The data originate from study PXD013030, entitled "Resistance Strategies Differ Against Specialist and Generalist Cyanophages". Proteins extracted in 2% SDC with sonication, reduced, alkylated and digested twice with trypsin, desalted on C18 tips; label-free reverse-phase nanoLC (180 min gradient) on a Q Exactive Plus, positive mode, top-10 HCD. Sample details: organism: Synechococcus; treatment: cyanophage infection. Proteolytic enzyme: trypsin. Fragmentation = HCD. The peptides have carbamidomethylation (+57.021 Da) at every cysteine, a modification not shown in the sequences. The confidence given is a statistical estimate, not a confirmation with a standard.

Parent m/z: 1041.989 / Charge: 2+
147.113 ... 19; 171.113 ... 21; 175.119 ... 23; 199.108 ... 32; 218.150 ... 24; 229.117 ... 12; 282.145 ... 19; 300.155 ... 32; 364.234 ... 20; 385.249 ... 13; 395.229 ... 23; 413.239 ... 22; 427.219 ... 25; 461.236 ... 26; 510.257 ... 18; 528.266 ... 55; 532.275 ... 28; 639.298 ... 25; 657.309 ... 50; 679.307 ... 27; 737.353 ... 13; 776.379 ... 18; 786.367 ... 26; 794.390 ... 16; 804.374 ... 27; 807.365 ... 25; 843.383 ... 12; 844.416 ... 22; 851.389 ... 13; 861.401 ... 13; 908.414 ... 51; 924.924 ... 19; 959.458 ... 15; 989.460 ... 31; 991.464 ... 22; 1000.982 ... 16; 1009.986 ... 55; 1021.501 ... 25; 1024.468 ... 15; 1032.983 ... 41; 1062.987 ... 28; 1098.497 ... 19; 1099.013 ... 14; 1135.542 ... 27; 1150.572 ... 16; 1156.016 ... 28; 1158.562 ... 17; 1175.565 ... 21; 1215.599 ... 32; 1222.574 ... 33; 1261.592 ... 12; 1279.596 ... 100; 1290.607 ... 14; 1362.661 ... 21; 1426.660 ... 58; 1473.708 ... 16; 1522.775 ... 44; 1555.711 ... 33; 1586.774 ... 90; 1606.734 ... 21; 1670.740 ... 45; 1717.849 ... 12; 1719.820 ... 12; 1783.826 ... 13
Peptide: TPTLDEFGSNLTQM(ox)ANEAK
Reliability: near certain, 99%
Mods: oxidation on M14
Calculated mass: 2081.9576 Da
Matched intensity: 72%
Order not fixed by the main ion series: N16-E17
Peak annotations:
m/z 147.113: y(1)
m/z 171.113: a(2)
m/z 199.108: b(2)
m/z 218.150: y(2)
m/z 229.117: int. LD
m/z 282.145: b(3)-H2O
m/z 300.155: b(3)
m/z 395.229: b(4)-H2O
m/z 413.239: b(4)
m/z 427.219: int. PTLD
m/z 461.236: y(4)
m/z 510.257: b(5)-H2O
m/z 528.266: b(5)
m/z 532.275: y(5)
m/z 639.298: b(6)-H2O
m/z 657.309: b(6)
m/z 679.307: y(6)
m/z 776.379: a(7)
m/z 786.367: b(7)-H2O
m/z 804.374: b(7)
m/z 807.365: y(7)
m/z 843.383: b(8)-H2O
m/z 844.416: y(8)-CH4SO
m/z 861.401: b(8)
m/z 908.414: y(8)
m/z 959.458: y(18)-CH4SO++
m/z 991.464: y(18)++
m/z 1009.986: parent-CH4SO++
m/z 1021.501: y(9)
m/z 1032.983: parent-H2O++
m/z 1135.542: y(10)
m/z 1175.565: b(11)
m/z 1215.599: y(12)-CH4SO
m/z 1222.574: y(11)
m/z 1261.592: y(12)-H2O
m/z 1279.596: y(12)
m/z 1362.661: y(13)-CH4SO
m/z 1426.660: y(13)
m/z 1555.711: y(14)
m/z 1606.734: y(15)-CH4SO
m/z 1670.740: y(15)
m/z 1719.820: y(16)-CH4SO
m/z 1783.826: y(16)